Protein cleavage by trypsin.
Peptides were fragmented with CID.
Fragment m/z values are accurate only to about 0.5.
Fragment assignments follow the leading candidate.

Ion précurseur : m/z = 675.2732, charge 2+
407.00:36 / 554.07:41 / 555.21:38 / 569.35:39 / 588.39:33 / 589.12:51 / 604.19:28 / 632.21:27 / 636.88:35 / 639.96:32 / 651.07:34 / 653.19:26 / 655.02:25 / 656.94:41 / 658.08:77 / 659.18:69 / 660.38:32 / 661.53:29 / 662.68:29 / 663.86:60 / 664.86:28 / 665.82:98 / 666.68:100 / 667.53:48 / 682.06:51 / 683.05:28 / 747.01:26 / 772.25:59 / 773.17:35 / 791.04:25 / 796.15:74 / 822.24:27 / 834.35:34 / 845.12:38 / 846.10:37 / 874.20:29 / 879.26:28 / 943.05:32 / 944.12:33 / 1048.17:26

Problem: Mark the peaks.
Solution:
- 407.00: y_3
- 554.07: y_4
- 682.06: y_6
- 845.12: y_7
- 796.15: b_7
- 943.05: b_8
- 665.82: precursor-H2O²⁺
- 683.05: y_6 isotope

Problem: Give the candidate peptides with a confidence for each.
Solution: [Acetyl]-MESDYGAFMEK
Probability: 98%